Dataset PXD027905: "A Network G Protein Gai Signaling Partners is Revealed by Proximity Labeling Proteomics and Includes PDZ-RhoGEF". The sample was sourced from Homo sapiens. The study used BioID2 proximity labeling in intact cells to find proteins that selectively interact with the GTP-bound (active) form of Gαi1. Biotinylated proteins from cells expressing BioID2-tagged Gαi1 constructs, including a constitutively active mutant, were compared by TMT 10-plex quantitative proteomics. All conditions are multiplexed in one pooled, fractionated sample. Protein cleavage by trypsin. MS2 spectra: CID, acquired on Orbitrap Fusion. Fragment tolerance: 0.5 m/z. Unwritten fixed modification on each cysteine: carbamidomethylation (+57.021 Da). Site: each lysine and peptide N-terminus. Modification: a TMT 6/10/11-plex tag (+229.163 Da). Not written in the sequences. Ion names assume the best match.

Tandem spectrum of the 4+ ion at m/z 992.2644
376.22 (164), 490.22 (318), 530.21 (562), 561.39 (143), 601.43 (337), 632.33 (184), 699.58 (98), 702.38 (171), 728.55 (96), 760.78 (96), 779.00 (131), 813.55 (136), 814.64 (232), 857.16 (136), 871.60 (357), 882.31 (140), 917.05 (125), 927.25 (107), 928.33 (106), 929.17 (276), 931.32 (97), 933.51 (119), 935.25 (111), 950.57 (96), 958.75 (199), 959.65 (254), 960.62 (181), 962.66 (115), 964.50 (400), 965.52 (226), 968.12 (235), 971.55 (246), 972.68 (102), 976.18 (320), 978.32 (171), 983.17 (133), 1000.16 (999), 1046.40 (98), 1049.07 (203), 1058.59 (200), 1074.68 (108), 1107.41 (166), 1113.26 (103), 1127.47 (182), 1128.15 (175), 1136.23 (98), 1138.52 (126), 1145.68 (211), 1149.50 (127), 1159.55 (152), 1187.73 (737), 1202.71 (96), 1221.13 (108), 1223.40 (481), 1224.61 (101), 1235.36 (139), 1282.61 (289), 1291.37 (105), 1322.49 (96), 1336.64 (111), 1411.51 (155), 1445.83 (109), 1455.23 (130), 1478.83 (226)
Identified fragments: 376.22 is y1; 490.22 is y2; 561.39 is y3; 632.33 is y4; 1058.59 is y8; 530.21 is y8++; 1145.68 is y9; 857.16 is y14++; 1113.26 is y20++; 871.60 is b14++; 929.17 is b15++; 964.50 is b16++; 1000.16 is b17++; 1455.23 is b26++; 1445.83 is b26-H2O++; 601.43 is a3; 1411.51 is b25++ or y26-H2O++
Best match: VYHVSQSPLTDTAIDAAPSAPLDLESPEEAAANK
Reliability: 0.90
Modifications: only the fixed ones | Chemical formula: C168[13C]8H279N41[15N]2O60 | Theoretical neutral mass: 3965.0312 Da | Matched intensity: 38% | Bond coverage: 11 of 33 | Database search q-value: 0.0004 | Protein: Thrombospondin type-1 domain-containing protein 1 (THSD1, Q9NS62) | Position in protein: 551-584 | Protein's organism: Homo sapiens | Measured neutral mass: 3965.028 Da